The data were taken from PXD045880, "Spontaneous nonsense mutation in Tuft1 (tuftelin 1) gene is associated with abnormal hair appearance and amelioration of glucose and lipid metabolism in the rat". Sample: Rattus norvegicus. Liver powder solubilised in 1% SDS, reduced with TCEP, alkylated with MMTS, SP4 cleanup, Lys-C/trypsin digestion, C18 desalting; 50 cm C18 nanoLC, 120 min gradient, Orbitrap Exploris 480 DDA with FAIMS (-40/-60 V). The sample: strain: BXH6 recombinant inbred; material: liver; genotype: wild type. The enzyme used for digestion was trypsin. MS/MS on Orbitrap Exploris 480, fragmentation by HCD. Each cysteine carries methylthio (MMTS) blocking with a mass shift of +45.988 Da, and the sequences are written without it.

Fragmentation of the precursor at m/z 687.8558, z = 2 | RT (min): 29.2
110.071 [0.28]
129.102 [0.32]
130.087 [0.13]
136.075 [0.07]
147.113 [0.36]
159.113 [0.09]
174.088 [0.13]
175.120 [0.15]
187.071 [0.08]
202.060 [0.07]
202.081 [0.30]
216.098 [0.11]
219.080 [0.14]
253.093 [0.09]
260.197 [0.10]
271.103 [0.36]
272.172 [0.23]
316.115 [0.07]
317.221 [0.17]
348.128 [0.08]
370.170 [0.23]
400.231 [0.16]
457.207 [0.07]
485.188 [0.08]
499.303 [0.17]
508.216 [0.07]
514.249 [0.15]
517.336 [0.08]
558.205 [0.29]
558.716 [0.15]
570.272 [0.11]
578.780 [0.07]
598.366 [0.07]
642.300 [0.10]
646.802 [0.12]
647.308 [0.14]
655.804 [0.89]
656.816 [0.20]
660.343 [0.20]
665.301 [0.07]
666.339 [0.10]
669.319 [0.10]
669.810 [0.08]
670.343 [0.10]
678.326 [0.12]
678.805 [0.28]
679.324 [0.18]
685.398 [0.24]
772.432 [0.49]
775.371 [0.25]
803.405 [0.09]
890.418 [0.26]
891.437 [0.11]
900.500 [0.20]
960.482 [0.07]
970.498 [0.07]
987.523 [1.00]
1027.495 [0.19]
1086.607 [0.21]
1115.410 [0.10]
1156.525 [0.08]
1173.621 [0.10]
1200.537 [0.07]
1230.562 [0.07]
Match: NSSVSQSSVVQPR (0.99)
Modified residues: none; Chemical formula: C55H95N19O22; Precursor error: +5.2 ppm; Explained intensity: 37%; Bonds covered: 11 of 12; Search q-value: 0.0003; Measured neutral mass: 1373.697 Da
Peak identities:
175.120  y1
272.172  y2
400.231  y3
499.303  y4
598.366  y5
685.398  y6
772.432  y7
900.500  y8
987.523  y9
1086.607  y10
1173.621  y11
202.081  b2
970.498  y9-NH3
271.103  b3-H2O
370.170  b4-H2O
457.207  b5-H2O
174.088  a2